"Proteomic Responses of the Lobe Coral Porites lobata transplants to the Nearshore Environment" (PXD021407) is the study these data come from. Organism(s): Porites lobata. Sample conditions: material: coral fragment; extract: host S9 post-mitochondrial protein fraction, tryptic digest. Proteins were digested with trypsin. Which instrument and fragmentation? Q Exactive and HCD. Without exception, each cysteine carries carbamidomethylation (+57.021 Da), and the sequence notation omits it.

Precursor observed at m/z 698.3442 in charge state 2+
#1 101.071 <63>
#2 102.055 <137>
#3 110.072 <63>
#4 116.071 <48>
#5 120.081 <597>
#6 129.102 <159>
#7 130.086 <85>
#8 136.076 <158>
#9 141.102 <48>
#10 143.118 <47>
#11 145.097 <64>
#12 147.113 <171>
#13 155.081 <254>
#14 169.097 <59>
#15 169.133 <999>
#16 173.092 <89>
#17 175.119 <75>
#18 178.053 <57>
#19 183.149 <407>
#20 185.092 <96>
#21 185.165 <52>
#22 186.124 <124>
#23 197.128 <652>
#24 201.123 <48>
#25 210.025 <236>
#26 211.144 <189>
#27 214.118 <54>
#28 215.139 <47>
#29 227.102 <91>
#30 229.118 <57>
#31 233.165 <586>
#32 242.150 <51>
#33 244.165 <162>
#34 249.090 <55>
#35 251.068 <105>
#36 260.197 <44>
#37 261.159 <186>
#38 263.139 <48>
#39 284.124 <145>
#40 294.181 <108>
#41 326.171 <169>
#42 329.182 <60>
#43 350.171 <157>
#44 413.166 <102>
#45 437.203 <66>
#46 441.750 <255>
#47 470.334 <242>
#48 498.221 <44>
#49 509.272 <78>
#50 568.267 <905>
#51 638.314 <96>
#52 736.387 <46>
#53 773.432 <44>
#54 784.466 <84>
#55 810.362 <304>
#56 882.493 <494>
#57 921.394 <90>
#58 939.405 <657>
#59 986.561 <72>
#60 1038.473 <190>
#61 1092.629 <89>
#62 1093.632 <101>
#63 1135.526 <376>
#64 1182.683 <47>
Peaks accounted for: y1 (147.11), y2 (294.18), y4 (509.27), y5 (638.31), y7 (810.36), y8 (939.41), y9 (1038.47), y10 (1135.53), y10^2 (568.27), b2 (261.16), y1-H2O (129.10), y1-NH3 (130.09), y8-H2O (921.39), a2 (233.17), internal PVE (326.17), internal PVEGD (498.22), Imm-Q (101.07), Imm-E (102.06), Imm-F (120.08)
Ranked matches: {"FLPVEGDESQFK": "99%"}
PTMs: none | Error: +1.5 ppm | Bond coverage: 8 of 11 | From protein: Methyltransferase type 11 domain-containing protein (PLOB_00005228, A0ABN8QI08) | Position in protein: 229-240 | Measured neutral mass: 1394.674 Da